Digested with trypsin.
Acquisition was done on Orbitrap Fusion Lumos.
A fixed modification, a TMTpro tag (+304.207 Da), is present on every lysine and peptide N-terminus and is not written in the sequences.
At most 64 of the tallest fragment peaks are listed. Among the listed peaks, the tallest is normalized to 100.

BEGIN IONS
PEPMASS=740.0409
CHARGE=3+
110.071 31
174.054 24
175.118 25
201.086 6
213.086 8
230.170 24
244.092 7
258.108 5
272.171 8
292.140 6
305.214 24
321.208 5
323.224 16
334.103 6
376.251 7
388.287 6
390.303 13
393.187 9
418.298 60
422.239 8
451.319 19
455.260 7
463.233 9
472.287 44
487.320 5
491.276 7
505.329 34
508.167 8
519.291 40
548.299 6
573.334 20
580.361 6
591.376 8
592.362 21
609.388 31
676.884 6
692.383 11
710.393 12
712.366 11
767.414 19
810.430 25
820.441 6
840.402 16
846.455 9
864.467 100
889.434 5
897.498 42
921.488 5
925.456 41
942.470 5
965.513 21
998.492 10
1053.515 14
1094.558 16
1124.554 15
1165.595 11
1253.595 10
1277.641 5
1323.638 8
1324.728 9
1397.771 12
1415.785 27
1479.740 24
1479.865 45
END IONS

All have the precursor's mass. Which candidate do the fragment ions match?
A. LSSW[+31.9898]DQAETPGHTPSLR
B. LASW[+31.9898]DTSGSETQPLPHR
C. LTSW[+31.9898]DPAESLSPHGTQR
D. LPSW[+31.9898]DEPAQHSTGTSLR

Best fit: A
Totals of matched b and y ions: 17 for A, 2 for B, 3 for C and 3 for D.

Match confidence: highly likely, 90%
Matched peaks:
- 175.118: y1
- 472.287: y4
- 573.334: y5
- 710.393: y6
- 767.414: y7
- 864.467: y8
- 965.513: y9
- 1094.558: y10
- 1165.595: y11
- 418.298: b1
- 505.329: b2
- 592.362: b3
- 810.430: b4
- 925.456: b5
- 1053.515: b6
- 1124.554: b7
- 1253.595: b8
- 455.260: y4-NH3
- 692.383: y6-H2O
- 846.455: y8-H2O
- 487.320: b2-H2O
- 390.303: a1
- 201.086: int(AE)
- 244.092: int(DQ)
- 292.140: int(PGH)
- 334.103: int(W[+31.9898]D)
- 393.187: int(TPGH)
- 508.167: int(SSW[+31.9898]D)
- 110.071: imm. H
- 305.214: tag ion